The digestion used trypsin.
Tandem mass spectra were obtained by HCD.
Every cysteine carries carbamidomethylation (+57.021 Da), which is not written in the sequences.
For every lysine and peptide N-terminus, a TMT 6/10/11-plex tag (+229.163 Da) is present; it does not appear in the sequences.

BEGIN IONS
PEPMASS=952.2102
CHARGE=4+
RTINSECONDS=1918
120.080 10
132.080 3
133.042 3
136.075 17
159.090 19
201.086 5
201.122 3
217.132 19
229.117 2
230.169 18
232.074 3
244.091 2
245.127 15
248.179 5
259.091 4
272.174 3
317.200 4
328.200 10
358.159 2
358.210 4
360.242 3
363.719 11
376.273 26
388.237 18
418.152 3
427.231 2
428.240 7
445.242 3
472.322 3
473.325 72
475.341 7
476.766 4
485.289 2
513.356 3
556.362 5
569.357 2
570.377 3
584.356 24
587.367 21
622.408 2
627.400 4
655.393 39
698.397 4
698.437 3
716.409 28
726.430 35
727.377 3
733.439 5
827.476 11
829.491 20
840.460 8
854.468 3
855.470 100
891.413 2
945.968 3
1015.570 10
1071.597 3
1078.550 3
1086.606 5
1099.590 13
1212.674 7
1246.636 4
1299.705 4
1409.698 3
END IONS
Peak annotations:
855.470 → b7
473.325 → y2
655.393 → b5
726.430 → b6
716.409 → y4
376.273 → y1
584.356 → b4
587.367 → y3
829.491 → y5
159.090 → imm W
217.132 → int(PF-CO)
230.169 → whole tag
388.237 → b2
136.075 → imm Y
245.127 → int(PF)
1099.590 → b9
827.476 → a7
1015.570 → y6
120.080 → imm F
1212.674 → b10
1086.606 → y7
556.362 → a4
201.086 → int(AE)
1246.636 → y8
317.200 → b1
698.397 → y4-H2O
358.210 → int(PFL)
259.091 → int(EE)
627.400 → a5
1299.705 → b11
1071.597 → a9
1409.698 → y9
445.242 → int(PFLS)
133.042 → imm C(cam)
418.152 → int(CAW)
201.122 → int(LS)
360.242 → a2
698.437 → a6
232.074 → int(CA)
244.091 → int(EN)
229.117 → int(VE)
485.289 → b3
569.357 → y3-H2O
358.159 → int(VEE)
Peptide matches:
  SAPVAAEPFLSGTSSNYVEEMYCAWLENPK | 99%
Mods: only the fixed ones
Elemental formula: C165[13C]8H259N37[15N]2O53S2
Precursor error: -8.0 ppm
Intensity explained: 87%
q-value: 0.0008
Observed mass: 3804.812 Da